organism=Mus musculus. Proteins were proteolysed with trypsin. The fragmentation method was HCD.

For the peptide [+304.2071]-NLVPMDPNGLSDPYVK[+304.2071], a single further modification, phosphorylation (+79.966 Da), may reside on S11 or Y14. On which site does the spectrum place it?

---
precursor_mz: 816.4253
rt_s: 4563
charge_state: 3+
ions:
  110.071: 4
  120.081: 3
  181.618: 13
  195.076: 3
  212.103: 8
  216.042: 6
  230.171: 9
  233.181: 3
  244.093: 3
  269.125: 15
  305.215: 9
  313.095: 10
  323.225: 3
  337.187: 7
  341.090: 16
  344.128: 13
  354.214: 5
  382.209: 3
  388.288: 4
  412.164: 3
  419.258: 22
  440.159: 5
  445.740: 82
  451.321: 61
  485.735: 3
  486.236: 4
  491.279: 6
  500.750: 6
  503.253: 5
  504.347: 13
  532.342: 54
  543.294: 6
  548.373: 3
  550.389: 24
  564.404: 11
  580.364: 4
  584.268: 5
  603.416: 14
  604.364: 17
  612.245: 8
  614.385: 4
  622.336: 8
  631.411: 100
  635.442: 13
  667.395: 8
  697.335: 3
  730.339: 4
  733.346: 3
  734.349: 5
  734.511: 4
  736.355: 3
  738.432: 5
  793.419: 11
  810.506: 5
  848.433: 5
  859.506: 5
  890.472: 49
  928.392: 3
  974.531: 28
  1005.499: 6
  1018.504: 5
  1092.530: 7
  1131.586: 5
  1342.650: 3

The site turns out to be Y14: [+304.2071]-NLVPMDPNGLSDPY[+79.9663]VK[+304.2071]. Checked against y4(2+) at 445.740, y3 at 793.419 and y4 at 890.472: Y14 fits, no fit for S11.

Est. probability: 0.99
Fragment assignments: 212.103 [int. PN], 216.042 [Y(ph) immonium], 269.125 [int. PNG], 305.215 [tag ion], 313.095 [int. PY[+79.9663]-28], 341.090 [int. PY[+79.9663]], 344.128 [int. PMD], 382.209 [int. PNGL], 419.258 [b1], 440.159 [int. PY[+79.9663]V], 445.740 [y4(2+)], 451.321 [y1], 503.253 [y5(2+)], 504.347 [a2], 532.342 [b2], 550.389 [y2], 584.268 [int. PNGLSD], 603.416 [a3], 612.245 [int. PMDPNG], 614.385 [b3-17], 631.411 [b3], 793.419 [y3], 859.506 [b5], 890.472 [y4], 974.531 [b6], 1005.499 [y5], 1092.530 [y6]